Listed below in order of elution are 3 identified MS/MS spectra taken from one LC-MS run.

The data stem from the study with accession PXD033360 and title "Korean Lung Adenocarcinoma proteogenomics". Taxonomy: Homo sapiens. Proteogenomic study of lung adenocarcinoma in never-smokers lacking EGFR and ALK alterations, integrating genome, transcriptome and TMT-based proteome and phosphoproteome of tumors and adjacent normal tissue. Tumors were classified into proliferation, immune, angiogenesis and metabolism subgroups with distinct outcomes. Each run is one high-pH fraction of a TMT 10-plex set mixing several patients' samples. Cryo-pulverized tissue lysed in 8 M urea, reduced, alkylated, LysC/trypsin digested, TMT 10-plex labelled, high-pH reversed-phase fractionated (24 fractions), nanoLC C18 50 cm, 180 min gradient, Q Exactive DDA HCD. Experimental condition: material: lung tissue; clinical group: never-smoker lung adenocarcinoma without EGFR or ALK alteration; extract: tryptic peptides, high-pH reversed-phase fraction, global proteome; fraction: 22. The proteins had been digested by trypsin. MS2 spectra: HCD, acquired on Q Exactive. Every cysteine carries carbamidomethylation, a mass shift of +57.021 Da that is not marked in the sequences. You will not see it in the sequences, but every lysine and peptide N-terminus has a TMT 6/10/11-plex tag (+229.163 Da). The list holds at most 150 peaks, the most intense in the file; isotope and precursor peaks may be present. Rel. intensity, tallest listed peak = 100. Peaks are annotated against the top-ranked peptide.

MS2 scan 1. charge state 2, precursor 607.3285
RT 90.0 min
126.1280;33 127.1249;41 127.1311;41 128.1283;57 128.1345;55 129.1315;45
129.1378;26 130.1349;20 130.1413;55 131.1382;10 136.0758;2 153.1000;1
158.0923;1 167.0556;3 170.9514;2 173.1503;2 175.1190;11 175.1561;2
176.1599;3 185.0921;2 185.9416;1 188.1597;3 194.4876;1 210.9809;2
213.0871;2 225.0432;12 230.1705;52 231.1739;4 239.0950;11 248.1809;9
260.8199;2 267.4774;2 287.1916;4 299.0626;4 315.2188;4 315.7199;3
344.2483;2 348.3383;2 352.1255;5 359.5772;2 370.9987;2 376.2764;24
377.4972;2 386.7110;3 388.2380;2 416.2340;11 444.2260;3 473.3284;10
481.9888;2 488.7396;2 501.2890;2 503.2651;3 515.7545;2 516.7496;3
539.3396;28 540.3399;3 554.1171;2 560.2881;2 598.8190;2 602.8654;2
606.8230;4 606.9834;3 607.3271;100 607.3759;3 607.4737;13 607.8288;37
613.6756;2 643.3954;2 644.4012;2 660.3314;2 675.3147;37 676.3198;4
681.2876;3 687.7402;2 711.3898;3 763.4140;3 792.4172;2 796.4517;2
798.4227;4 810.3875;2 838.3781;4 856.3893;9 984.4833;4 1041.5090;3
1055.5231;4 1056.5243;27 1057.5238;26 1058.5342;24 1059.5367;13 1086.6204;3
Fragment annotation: 607.3271 is p^2 | 128.1283 is reporter | 128.1345 is reporter | 130.1413 is reporter | 230.1705 is whole tag | 129.1315 is reporter | 127.1311 is reporter | 127.1249 is reporter | 607.8288 is p^2+i | 675.3147 is b5 | 126.1280 is reporter | 539.3396 is y2 | 129.1378 is reporter | 376.2764 is y1 | 130.1349 is reporter | 416.2340 is b2 | 131.1382 is reporter | 231.1739 is whole tag+i | 838.3781 is b6 | 287.1916 is b1 | 798.4227 is y5 | 676.3198 is b5+i | 540.3399 is y2+i | 503.2651 is b3 | 711.3898 is y4 | 598.8190 is p-NH3^2 | 810.3875 is a6 | 136.0758 is Y immonium | 560.2881 is b4 | 388.2380 is a2
Possible identities:
- GESGDYK	99%
Mods: only the fixed ones
Theoretical neutral mass: 1212.6392 Da
Intensity explained: 72%
Bond coverage: 6 of 6
Species: Homo sapiens

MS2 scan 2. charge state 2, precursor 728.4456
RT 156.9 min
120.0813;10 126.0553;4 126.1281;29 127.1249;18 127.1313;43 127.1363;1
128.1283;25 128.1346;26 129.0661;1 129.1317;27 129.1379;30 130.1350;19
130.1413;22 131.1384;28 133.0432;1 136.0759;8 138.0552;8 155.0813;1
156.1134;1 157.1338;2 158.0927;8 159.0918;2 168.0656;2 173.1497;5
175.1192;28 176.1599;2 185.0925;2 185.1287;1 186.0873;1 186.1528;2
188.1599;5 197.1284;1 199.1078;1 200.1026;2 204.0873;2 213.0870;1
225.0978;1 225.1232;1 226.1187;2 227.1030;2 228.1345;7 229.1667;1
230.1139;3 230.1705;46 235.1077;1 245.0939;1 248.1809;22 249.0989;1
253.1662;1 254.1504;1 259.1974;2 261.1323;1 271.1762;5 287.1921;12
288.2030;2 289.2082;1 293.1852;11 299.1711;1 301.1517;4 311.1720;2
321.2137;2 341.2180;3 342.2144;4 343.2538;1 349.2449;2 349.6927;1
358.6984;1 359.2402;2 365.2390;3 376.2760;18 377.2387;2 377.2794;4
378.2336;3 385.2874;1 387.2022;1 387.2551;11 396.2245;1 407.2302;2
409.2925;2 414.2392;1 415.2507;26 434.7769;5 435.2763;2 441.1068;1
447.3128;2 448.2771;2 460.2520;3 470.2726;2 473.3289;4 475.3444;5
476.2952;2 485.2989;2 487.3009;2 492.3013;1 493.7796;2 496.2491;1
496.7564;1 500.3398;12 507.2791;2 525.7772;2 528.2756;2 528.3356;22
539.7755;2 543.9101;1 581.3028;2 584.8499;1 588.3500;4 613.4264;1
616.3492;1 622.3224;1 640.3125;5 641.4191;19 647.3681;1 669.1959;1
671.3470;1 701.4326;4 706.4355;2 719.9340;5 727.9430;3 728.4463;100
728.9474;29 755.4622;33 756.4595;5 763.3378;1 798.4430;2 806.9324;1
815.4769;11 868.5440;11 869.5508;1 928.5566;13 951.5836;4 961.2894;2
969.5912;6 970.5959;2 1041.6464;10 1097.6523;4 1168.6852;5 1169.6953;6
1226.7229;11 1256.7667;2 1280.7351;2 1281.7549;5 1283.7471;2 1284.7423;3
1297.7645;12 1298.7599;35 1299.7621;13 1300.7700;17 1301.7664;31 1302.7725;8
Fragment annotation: 728.4463 is p^2 | 230.1705 is whole tag | 127.1313 is reporter | 755.4622 is b5 | 129.1379 is reporter | 728.9474 is p^2+i | 126.1281 is reporter | 131.1384 is reporter | 175.1192 is y1 | 129.1317 is reporter | 415.2507 is b2 | 128.1346 is reporter | 128.1283 is reporter | 528.3356 is b3 | 130.1413 is reporter | 130.1350 is reporter | 641.4191 is b4 | 127.1249 is reporter | 928.5566 is y8 | 500.3398 is a3 | 287.1921 is b1 | 387.2551 is a2 | 815.4769 is y7 | 868.5440 is b6 | 1041.6464 is y9 | 158.0927 is y1-NH3 | 228.1345 is internal LN | 969.5912 is b7 | 1169.6953 is y10 | 719.9340 is p-NH3^2 | 271.1762 is y2-NH3 | 756.4595 is b5+i | 1168.6852 is b9 | 342.2144 is y3-NH3 | 701.4326 is y6 | 301.1517 is internal TQA | 588.3500 is y5 | 951.5836 is b7-H2O | 1097.6523 is b8 | 230.1139 is internal TQ | 341.2180 is internal ILN | 487.3009 is y4 | 798.4430 is y7-NH3 | 359.2402 is y3 | 288.2030 is y2 | 157.1338 is internal AL-CO | 470.2726 is y4-NH3 | 970.5959 is b7+i | 259.1974 is a1 | 200.1026 is internal QA | 869.5508 is b6+i | 185.1287 is internal AL | 613.4264 is a4 | 127.1363 is reporter
Possible identities:
- GQILNLTQALR	99%
Mods: only the fixed ones
Theoretical neutral mass: 1454.8772 Da
Intensity explained: 67%
Bond coverage: 10 of 10
Species: Homo sapiens

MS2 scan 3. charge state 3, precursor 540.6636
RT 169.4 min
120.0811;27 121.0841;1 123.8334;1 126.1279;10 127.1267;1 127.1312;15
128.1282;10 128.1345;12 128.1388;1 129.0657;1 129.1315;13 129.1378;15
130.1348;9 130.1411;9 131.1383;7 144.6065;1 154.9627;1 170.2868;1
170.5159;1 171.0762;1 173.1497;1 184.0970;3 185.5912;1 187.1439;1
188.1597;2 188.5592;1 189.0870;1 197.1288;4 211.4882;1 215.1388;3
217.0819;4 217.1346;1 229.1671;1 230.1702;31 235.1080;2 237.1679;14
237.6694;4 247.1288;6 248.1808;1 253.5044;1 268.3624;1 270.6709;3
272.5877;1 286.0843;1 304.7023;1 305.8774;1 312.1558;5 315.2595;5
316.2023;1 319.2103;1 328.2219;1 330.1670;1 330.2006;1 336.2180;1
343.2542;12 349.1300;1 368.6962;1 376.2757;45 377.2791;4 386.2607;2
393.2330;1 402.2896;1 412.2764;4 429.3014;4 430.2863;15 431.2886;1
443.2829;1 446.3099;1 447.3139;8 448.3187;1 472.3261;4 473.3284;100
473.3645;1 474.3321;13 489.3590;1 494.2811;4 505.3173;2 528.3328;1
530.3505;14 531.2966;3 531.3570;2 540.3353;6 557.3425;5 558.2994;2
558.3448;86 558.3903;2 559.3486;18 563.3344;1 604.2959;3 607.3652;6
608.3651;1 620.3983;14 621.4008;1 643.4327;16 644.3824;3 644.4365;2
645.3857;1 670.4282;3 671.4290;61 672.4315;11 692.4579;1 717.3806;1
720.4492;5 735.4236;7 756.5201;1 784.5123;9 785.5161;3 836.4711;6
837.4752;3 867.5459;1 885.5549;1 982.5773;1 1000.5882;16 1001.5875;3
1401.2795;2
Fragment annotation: 473.3284 is y2 | 558.3448 is b3 | 671.4290 is b4 | 376.2757 is y1 | 230.1702 is whole tag | 120.0811 is F immonium | 559.3486 is b3+i | 643.4327 is a4 | 1000.5882 is b7 | 129.1378 is reporter | 430.2863 is b2 | 127.1312 is reporter | 237.1679 is y2^2 | 620.3983 is y3 | 530.3505 is a3 | 474.3321 is y2+i | 129.1315 is reporter | 343.2542 is b1 | 128.1345 is reporter | 672.4315 is b4+i | 126.1279 is reporter | 128.1282 is reporter | 784.5123 is b5 | 130.1348 is reporter | 130.1411 is reporter | 131.1383 is reporter | 735.4236 is y4 | 836.4711 is y5 | 312.1558 is internal LTD-H2O | 315.2595 is a1 | 237.6694 is y2^2+i | 217.0819 is internal TD | 412.2764 is b2-H2O | 377.2791 is y1+i | 197.1288 is internal LT-H2O | 1001.5875 is b7+i | 837.4752 is y5+i | 215.1388 is internal LT | 785.5161 is b5+i | 644.4365 is a4+i | 531.3570 is a3+i | 885.5549 is b6 | 189.0870 is internal TD-CO | 121.0841 is F immonium+i | 431.2886 is b2+i | 621.4008 is y3+i | 402.2896 is a2 | 127.1267 is reporter | 128.1388 is reporter | 867.5459 is b6-H2O | 982.5773 is b7-H2O | 328.2219 is internal ILT | 756.5201 is a5 | 187.1439 is internal LT-CO | 330.1670 is internal LTD
Possible identities:
- LSQILTDFPK	99%
Mods: only the fixed ones
Theoretical neutral mass: 1618.9700 Da
Intensity explained: 86%
Bond coverage: 9 of 9
Species: Homo sapiens